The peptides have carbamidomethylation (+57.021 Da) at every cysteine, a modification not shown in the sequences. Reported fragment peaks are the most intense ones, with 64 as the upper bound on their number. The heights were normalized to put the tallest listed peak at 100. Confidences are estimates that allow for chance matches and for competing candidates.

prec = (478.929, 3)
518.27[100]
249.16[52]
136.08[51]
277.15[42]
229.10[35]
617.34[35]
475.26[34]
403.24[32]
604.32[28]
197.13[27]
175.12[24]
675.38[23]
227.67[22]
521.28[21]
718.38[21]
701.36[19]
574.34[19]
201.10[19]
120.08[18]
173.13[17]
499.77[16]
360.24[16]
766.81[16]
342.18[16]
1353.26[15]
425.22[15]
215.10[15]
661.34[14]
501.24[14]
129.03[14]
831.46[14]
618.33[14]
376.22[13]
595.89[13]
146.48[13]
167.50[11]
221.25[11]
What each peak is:
m/z 175.12: y1
m/z 403.24: y3
m/z 518.27: y4
m/z 617.34: y5
m/z 718.38: y6
m/z 831.46: y7
m/z 277.15: b2
m/z 376.22: b3
m/z 604.32: b5
m/z 501.24: y4-NH3
m/z 701.36: y6-NH3
m/z 521.28: y9-H2O^2+
m/z 249.16: a2
m/z 197.13: int. VP
m/z 201.10: int. PM-CO
m/z 215.10: int. VD
m/z 229.10: int. PM
m/z 342.18: int. PML
m/z 136.08: immonium Y
Call: YIVPMLTVDGK[Carbamyl]R, high
Chemical formula: C64H107N17O18S
Calculated mass: 1433.7701 Da
Matched intensity: 66%
Bonds covered: 8 of 11
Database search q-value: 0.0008
Source protein: Aldo-keto reductase family 1 member A1 (AKR1A1, P14550)
Observed mass: 1433.765 Da
Order taken from the database: Y1-I2, P4-M5, G10-K11

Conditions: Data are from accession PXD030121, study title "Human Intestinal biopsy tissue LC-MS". Organism of origin: Homo sapiens. Sample conditions: material: colon biopsy tissue; clinical group: severe ulcerative colitis; treatment: none (no infliximab history). Proteins were proteolysed with trypsin. Instrument: Orbitrap Exploris 480; fragmentation: HCD.